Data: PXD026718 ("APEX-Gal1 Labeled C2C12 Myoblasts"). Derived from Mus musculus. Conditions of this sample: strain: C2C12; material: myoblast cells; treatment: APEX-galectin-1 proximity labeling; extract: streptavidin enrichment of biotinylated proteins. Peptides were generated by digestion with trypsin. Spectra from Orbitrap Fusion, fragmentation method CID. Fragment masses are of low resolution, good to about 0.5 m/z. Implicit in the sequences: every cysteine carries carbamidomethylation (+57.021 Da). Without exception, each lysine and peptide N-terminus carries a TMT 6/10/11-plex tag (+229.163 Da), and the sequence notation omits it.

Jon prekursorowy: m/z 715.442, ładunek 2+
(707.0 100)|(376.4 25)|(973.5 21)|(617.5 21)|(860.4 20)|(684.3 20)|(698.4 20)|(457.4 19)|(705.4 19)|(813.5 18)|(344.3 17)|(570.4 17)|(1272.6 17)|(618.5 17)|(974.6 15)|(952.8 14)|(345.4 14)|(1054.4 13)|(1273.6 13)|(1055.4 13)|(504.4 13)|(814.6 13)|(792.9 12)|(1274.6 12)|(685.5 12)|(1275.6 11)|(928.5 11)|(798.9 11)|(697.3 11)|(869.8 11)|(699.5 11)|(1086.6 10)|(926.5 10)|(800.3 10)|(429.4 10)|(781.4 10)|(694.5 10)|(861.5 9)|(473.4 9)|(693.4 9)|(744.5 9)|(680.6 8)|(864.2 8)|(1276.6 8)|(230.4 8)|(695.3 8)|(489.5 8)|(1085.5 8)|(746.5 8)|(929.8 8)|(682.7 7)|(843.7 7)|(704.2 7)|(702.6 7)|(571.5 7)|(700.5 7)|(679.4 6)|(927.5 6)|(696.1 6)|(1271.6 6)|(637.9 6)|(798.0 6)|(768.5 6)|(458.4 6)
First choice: NILDQQLK
Probability correct: 0.75
Alternatives: LVQDQLQK 0.20
More than one peptide fits the precursor and some of the fragments.
Ion assignments (best match): b1 at 344.3, y1 at 376.4, a2 at 429.4, b2 at 457.4, b2 isotope at 458.4, y2 at 489.5, b3 at 570.4, b3 isotope at 571.5, y3 at 617.5, b5 at 813.5, y5-NH3 at 843.7, y5 at 860.4, y5 isotope at 861.5, y6 at 973.5, y6 isotope at 974.6, y7 at 1086.6